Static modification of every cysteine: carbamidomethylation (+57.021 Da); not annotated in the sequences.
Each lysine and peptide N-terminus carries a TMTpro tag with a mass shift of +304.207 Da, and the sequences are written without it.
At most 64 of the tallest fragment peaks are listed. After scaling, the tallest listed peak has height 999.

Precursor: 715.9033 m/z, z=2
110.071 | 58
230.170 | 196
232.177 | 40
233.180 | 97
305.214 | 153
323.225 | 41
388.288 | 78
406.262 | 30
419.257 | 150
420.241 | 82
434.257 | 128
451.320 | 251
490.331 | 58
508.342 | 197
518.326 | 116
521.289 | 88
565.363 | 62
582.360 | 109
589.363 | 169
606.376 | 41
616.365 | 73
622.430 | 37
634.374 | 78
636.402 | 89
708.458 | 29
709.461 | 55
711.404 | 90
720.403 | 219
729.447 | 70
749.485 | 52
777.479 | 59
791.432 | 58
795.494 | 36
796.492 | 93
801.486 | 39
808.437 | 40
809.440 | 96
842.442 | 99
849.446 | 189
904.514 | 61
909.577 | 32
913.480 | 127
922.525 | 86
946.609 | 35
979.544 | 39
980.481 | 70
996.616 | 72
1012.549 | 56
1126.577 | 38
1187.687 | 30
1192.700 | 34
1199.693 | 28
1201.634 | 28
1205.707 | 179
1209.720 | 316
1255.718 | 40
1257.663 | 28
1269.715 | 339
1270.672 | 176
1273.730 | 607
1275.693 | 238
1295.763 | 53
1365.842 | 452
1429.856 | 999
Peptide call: NVAMEMK
Certainty: 99%
Other contenders: -
Mods: only the fixed ones; Elemental formula: C49[13C]14H109N11[15N]4O17S2; Backbone bonds with an ion: 6 of 6; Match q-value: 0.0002; Protein's organism: Rattus norvegicus; Observed mass: 1429.792 Da; Order not shown by the fragments: none
Ions assigned: 451.320 (y1 +K); 582.360 (y2 +M); 711.404 (y3 +E); 842.442 (y4 +M); 913.480 (y5 +A); 1012.549 (y6 +V); 419.257 (b1 +N); 518.326 (b2 +V); 589.363 (b3 +A); 720.403 (b4 +M); 849.446 (b5 +E); 980.481 (b6 +M); 490.331 (a2); 305.214 (whole tag)
Likely also present: ESLSSIGK, 2+, precursor 714.93. Ions: 508.342 (y2); 521.289 (b2); 634.374 (b3); 708.458 (y4); 795.494 (y5); 808.437 (b5)

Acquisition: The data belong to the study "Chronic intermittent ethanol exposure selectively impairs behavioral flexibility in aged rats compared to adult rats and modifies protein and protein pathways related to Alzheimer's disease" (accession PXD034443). Taxon: Rattus norvegicus. Sample conditions: material: hippocampus; time: young adult (8 weeks old at start); tmt mix: ethanol gavage and water gavage rats; fraction: 5. For digestion, trypsin was used. The data come from Q Exactive HF.